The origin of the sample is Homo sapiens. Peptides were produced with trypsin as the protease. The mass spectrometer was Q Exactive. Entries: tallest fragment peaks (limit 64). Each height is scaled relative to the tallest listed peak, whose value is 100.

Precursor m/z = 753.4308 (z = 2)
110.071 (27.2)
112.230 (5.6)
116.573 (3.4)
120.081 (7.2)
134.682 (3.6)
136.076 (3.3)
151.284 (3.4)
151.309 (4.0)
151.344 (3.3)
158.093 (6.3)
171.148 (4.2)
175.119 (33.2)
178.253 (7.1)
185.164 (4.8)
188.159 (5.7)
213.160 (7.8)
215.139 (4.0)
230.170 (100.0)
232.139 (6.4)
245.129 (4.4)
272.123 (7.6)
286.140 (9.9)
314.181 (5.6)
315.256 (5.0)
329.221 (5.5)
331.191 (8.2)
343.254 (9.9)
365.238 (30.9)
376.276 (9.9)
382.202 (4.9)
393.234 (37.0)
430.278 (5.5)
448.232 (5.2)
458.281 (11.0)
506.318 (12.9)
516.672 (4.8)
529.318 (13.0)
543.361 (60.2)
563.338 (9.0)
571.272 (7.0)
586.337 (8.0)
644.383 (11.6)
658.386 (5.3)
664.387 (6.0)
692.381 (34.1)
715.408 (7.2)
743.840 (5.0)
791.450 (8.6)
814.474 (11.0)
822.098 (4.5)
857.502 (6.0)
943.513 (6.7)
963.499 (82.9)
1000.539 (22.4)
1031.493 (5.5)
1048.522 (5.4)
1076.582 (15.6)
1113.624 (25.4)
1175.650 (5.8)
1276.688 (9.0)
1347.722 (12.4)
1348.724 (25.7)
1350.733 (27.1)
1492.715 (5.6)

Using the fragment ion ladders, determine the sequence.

Precursor neutral mass is 1504.847 Da (m/z 753.4308, charge state 2+).

The y ions, taken from the C-terminus, build up from water plus a proton (19.018):
y1 175.119: +156.101 = R
y2 232.139: +57.020 = G
y4 430.278: +198.139 = perhaps V + V
y5 543.361: +113.083 = L/I
y6 658.386: +115.025 = D
y7 715.408: +57.022 = G
y8 814.474: +99.066 = V
y9 943.513: +129.039 = E
y10 1000.539: +57.026 = G
y11 1113.624: +113.085 = L/I
Last y ion to MH+: 392.23 = Y with the terminal +229.16

b ions: N-terminus first, starting mass one proton (1.007):
b1 393.234: +392.227 = Y with the terminal +229.16
b2 506.318: +113.084 = L/I
b3 563.338: +57.020 = G
b4 692.381: +129.043 = E
b5 791.450: +99.069 = V
b7 963.499: +172.049 = possibly D + G (order not shown)
b8 1076.582: +113.083 = L/I
b9 1175.650: +99.068 = V
The whole peptide (MH+ - H2O) lies 312.19 above the last b ion, matching perhaps R + R

The complement of y 232.139 lies 99.07 from b 1175.650: V

Calculated mass 1504.845 Da; matched peptide (+229.16)-YIGEVGDIVVGR. Telling L from I takes more than these masses.

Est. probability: 99%
Peak annotations:
ion	m/z
y1	175.119
y2	232.139
y4	430.278
y5	543.361
y6	658.386
y7	715.408
y8	814.474
y9	943.513
y10	1000.539
y11	1113.624
b1	393.234
b2	506.318
b3	563.338
b4	692.381
b5	791.450
b7	963.499
b8	1076.582
b9	1175.650
y1-17	158.093
y3-17	314.181
a1	365.238
a4	664.387
int(IV-28)	185.164
int(IV)	213.160
int(VGD)	272.123
int(GEV)	286.140
immonium Y	136.076
intact tag	230.170